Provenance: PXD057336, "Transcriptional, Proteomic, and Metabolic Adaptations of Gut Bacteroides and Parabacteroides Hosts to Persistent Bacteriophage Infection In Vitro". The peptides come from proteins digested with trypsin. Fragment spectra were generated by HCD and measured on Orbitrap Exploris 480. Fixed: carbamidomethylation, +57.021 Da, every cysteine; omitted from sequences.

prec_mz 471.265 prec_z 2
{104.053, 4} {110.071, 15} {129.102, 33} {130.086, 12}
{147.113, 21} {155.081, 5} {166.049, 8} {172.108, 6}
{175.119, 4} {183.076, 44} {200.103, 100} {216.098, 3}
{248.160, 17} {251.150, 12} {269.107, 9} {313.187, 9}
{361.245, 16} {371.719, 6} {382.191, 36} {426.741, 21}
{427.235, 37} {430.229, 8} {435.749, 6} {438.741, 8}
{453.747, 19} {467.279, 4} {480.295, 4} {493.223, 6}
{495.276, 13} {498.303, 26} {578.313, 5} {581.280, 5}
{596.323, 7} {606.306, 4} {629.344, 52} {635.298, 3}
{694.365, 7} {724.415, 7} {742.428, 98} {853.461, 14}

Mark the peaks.
147.113: y1
248.160: y2
361.245: y3
498.303: y4
629.344: y5
742.428: y6
371.719: y6^2+
435.749: y7^2+
200.103: b2
313.187: b3
694.365: b6
129.102: y1-18
130.086: y1-17
480.295: y4-18
724.415: y6-18
853.461: y7-17
426.741: y7-18^2+
427.235: y7-17^2+
183.076: b2-17
172.108: a2
251.150: HL internal
269.107: MH internal
382.191: IMH internal
495.276: IMHL internal
104.053: imm M
110.071: imm H

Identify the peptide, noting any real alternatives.
1. AQIMHLTK (prob. 0.99)

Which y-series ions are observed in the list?
y1, y2, y3, y4, y5, y6 and y7.